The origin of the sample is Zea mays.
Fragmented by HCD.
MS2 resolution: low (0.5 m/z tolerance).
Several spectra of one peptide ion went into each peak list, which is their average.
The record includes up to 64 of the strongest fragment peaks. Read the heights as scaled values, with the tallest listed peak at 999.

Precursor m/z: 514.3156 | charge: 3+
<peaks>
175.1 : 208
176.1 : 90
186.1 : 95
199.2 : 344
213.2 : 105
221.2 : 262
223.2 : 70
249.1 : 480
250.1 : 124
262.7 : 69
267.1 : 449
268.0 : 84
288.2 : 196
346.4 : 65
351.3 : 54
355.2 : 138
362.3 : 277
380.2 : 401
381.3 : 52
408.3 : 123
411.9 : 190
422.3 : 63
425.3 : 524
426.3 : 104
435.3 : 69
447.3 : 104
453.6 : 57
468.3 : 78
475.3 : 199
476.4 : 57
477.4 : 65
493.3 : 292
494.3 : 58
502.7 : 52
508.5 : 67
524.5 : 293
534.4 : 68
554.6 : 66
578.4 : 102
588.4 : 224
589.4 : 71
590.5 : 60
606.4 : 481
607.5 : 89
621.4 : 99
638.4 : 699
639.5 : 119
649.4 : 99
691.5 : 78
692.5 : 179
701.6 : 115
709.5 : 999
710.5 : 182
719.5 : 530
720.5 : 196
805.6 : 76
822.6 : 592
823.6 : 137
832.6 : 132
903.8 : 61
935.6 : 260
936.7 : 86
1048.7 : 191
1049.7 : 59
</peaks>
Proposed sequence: EHLILLLANVHIR
P(correct): 0.99
Modified residues: none; Molecular formula: C71H121N21O17; Matched intensity: 82%; Residues whose order the peaks leave open: E1-H2
Assignments:
175.1 → y1
213.2 → y3²⁺
249.1 → b2-H2O
262.7 → y4²⁺
267.1 → b2
288.2 → y2
351.3 → b6-H2O²⁺
355.2 → y6²⁺
362.3 → b3-H2O
380.2 → b3
381.3 → b3+i
411.9 → y7²⁺
425.3 → y3
426.3 → y3+i
468.3 → y8²⁺
475.3 → b4-H2O
476.4 → b4-H2O+i
493.3 → b4
494.3 → b4+i
508.5 → precursor-H2O³⁺
524.5 → y4
578.4 → a5
588.4 → b5-H2O
589.4 → b5-H2O+i
606.4 → b5
607.5 → b5+i
621.4 → y5-NH3
638.4 → y5
639.5 → y5+i
692.5 → y6-NH3
709.5 → y6
710.5 → y6+i
719.5 → b6
720.5 → b6+i
805.6 → y7-NH3
822.6 → y7
823.6 → y7+i
832.6 → b7
903.8 → b8
935.6 → y8
936.7 → y8+i
1048.7 → y9
1049.7 → y9+i